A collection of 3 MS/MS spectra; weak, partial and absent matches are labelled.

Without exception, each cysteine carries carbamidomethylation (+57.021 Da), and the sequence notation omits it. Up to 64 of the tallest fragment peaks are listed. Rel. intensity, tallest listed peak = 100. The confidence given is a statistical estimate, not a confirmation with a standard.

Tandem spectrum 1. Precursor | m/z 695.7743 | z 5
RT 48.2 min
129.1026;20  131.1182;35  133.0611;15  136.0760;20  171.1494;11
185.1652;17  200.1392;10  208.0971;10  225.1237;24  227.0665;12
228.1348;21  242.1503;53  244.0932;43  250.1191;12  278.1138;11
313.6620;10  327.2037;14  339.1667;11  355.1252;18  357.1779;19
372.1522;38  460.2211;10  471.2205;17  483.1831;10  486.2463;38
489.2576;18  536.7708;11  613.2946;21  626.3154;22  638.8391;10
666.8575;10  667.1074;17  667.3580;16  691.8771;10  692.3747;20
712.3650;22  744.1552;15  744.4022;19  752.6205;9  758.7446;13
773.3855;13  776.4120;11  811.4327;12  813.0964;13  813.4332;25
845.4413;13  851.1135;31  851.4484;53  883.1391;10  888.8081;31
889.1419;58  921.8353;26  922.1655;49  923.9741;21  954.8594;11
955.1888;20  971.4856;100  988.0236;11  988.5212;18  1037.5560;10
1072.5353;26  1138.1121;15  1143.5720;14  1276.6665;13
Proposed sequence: LQDQQVVINYSIVKGLKYNQATPTFHQWR
Posterior probability: 99%
Alternative assignments: nothing close
Peak labels: imm(Y) (136.08); int(QV-CO) (200.14); b2-NH3+ (225.12); int(QV) (228.13); b2+ (242.15); int(QD) (244.09); int(NY-CO) (250.12); int(NY) (278.11); y4++ (313.66); int(QVV) (327.20); b3-H2O+ (339.17); b3+ (357.18); int(QDQ) (372.15); int(DQQV) (471.22); y7++ (486.25); y3+ (489.26); y8++ (536.77); b5+ (613.29); y4+ (626.32); b6+ (712.37); y19+++ (758.74); y5+ (773.39); b7+ (811.43); y20+++ (813.10); y20+++ M+1 (813.43); y21+++ (851.11); y21+++ M+1 (851.45); y22+++ (888.81); y22+++ M+1 (889.14); y23+++ (921.84); y23+++ M+1 (922.17); y15++ (923.97); y24+++ (954.86); y24+++ M+1 (955.19); y7+ (971.49); y16++ (988.02); y16++ M+1 (988.52); y17++ (1037.56); y8+ (1072.54); y9+ (1143.57)

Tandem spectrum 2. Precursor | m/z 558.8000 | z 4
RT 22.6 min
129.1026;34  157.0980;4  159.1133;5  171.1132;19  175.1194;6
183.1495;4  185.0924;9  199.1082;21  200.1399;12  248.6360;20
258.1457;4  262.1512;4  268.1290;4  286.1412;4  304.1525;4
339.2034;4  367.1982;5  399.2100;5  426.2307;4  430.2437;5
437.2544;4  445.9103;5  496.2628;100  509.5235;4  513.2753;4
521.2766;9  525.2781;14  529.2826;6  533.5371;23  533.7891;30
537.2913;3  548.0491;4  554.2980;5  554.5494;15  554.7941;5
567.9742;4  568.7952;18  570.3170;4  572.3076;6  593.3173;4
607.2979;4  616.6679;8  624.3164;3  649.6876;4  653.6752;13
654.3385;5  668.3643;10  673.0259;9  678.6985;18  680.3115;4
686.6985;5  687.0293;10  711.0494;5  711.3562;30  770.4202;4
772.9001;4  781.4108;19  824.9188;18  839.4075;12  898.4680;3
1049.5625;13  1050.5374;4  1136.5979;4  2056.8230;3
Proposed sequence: TPSVAKSPEAKSPLQSQPHSR
Posterior probability: 99%
Alternative assignments: nothing close
Peak labels: int(PS-CO) (157.10); a2+ (171.11); y1+ (175.12); int(PS) (185.09); b2+ (199.11); int(AK) (200.14); y4++ (248.64); a3+ (258.15); y2+ (262.15); b3-H2O+ (268.13); b3+ (286.14); y5-NH3++ (304.15); int(PLQ) (339.20); b4-H2O+ (367.20); y3+ (399.21); y12+++ (445.91); y4+ (496.26); y14+++ (521.28); y9++ (525.28); y20++++ (533.54); y20++++ M+1 (533.79); parent-H2O++++ (554.30); parent-NH3++++ (554.55); y10++ (568.80); y5-NH3+ (607.30); y17+++ (616.67); y5+ (624.32); y18+++ (649.69); y12++ (668.36); y19+++ (678.70); b20+++ (686.70); b20+++ M+1 (687.03); y20+++ (711.05); y6+ (711.36); y14-NH3++ (772.90); y14++ (781.41); y15++ (824.92); y7+ (839.41); y9+ (1049.56); y10+ (1136.60)

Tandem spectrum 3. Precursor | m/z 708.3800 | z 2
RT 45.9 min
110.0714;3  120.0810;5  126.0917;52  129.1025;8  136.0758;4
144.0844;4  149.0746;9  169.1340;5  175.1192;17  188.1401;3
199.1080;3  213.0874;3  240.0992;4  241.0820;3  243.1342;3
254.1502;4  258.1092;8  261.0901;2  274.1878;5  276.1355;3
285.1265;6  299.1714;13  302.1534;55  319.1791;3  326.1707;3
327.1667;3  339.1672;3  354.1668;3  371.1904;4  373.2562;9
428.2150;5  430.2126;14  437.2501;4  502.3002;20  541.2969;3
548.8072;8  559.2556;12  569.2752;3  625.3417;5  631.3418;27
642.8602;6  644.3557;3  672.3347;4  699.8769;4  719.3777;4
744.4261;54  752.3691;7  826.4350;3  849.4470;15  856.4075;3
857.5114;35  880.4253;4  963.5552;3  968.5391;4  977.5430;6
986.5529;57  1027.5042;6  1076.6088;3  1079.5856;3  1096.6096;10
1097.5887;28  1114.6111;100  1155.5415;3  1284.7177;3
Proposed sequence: MK(+42.01)QEILEEVVR
Posterior probability: 55%
Alternative assignments: (+42.01)-MKQEILEEVVR (prob. 35%)
Peak labels for the leading candidate: imm(K(ac)-NH3) (126.09); y1+ (175.12); int(QE-H2O) (240.10); int(EI) (243.13); int(QE) (258.11); y2+ (274.19); b2-NH3+ (285.13); int(K(+42.01)Q) (299.17); b2+ (302.15); int(QEI) (371.19); y3+ (373.26); int(K(+42.01)QE) (428.22); b3+ (430.21); y4+ (502.30); int(K(+42.01)QEI) (541.30); y9-H2O++ (548.81); b4+ (559.26); y5+ (631.34); y10++ (642.86); b5+ (672.33); y6+ (744.43); y7+ (857.51); y8-H2O+ (968.54); y8+ (986.55); y9-H2O+ (1096.61); y9-NH3+ (1097.59); y9+ (1114.61); y10+ (1284.72)

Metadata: The sample comes from Homo sapiens. enzyme=trypsin. Method used for fragmentation: HCD.